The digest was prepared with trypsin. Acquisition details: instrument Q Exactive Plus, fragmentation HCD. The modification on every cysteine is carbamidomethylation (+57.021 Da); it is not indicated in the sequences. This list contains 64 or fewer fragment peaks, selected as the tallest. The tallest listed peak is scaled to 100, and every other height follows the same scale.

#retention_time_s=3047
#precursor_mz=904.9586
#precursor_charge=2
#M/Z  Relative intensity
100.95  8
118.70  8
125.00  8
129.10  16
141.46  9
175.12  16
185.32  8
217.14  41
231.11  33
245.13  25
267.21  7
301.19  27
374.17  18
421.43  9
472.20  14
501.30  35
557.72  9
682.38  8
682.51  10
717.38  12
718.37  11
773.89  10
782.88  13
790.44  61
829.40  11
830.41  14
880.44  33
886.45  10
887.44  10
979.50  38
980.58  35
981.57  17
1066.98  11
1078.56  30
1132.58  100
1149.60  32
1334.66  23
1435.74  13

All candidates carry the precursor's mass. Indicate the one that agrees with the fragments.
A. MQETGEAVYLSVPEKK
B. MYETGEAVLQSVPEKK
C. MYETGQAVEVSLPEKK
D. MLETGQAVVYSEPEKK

Answer: D
Count of matched b and y ions: 1 for A, 1 for B, 1 for C and 12 for D.

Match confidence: 99%
Matched peaks: 501.30 (y4) | 717.38 (y6 +SE) | 880.44 (y7 +Y) | 979.50 (y8 +V) | 1078.56 (y9 +V) | 1149.60 (y10 +A) | 1435.74 (y13 +TGQ) | 718.37 (y13^2+) | 782.88 (y14^2+ +E) | 245.13 (b2 +ML) | 374.17 (b3 +E) | 830.41 (b8) | 129.10 (y1-18) | 1132.58 (y10-17) | 773.89 (y14-18^2+) | 217.14 (a2)